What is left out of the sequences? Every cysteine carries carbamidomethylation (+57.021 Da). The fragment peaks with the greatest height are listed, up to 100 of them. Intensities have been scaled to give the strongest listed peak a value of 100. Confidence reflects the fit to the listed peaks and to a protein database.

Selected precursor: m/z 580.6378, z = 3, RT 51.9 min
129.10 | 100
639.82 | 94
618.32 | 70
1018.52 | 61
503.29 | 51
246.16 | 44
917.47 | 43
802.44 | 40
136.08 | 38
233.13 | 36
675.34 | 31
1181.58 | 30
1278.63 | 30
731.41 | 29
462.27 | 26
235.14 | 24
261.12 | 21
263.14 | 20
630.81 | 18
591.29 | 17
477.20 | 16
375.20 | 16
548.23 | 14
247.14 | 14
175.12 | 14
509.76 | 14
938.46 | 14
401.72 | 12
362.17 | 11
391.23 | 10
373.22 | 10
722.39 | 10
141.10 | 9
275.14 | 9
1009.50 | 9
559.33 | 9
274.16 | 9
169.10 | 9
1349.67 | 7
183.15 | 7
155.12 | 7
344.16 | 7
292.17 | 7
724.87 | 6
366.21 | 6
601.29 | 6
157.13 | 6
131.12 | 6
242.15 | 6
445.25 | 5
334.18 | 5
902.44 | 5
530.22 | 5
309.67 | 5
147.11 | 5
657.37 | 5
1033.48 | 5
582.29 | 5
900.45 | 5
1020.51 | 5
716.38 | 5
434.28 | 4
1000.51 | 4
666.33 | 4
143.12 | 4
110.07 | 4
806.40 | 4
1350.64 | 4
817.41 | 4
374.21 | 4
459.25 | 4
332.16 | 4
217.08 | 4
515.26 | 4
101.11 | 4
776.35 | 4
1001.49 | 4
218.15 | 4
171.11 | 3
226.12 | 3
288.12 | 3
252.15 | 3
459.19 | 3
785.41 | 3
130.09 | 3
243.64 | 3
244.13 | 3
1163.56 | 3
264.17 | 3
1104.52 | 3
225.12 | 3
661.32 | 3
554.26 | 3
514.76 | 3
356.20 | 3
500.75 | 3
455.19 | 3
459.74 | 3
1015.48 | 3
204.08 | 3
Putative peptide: KYVAPYTDAIDKEAR (prob. 99%)
Mass error: +1.5 ppm | Bond coverage: 14 of 14
Assignments:
m/z 175.12: y1
m/z 246.16: y2
m/z 375.20: y3
m/z 503.29: y4
m/z 252.15: y4++
m/z 618.32: y5
m/z 309.67: y5++
m/z 731.41: y6
m/z 366.21: y6++
m/z 802.44: y7
m/z 401.72: y7++
m/z 917.47: y8
m/z 1018.52: y9
m/z 509.76: y9++
m/z 1181.58: y10
m/z 591.29: y10++
m/z 1278.63: y11
m/z 639.82: y11++
m/z 1349.67: y12
m/z 675.34: y12++
m/z 724.87: y13++
m/z 806.40: y14++
m/z 292.17: b2
m/z 391.23: b3
m/z 462.27: b4
m/z 559.33: b5
m/z 722.39: b6
m/z 938.46: b8
m/z 1009.50: b9
m/z 243.64: y4-NH3++
m/z 601.29: y5-NH3
m/z 785.41: y7-NH3
m/z 1000.51: y9-H2O
m/z 1001.49: y9-NH3
m/z 500.75: y9-H2O++
m/z 1163.56: y10-H2O
m/z 582.29: y10-H2O++
m/z 630.81: y11-H2O++
m/z 666.33: y12-H2O++
m/z 274.16: b2-H2O
m/z 275.14: b2-NH3
m/z 373.22: b3-H2O
m/z 374.21: b3-NH3
m/z 445.25: b4-NH3
m/z 101.11: a1
m/z 264.17: a2
m/z 434.28: a4
m/z 141.10: internal-AP-CO
m/z 143.12: internal-VA-CO
m/z 169.10: internal-AP
m/z 171.11: internal-VA
m/z 217.08: internal-TD
m/z 233.13: internal-PY-CO
m/z 235.14: internal-YV-CO
m/z 244.13: internal-DK
m/z 261.12: internal-PY
m/z 263.14: internal-YV
m/z 288.12: internal-TDA
m/z 332.16: internal-APY
m/z 334.18: internal-YVA
m/z 344.16: internal-PYT-H2O
m/z 362.17: internal-PYT
m/z 477.20: internal-PYTD
m/z 548.23: internal-PYTDA
m/z 661.32: internal-PYTDAI
m/z 136.08: imm Y

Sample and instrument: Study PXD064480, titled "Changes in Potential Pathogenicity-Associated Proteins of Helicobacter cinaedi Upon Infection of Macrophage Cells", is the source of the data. The material is from Helicobacter cinaedi CCUG 18818 = ATCC BAA-847. The sample: strain: ATCC BAA-847. Protein cleavage by trypsin. Data were collected on Q Exactive HF.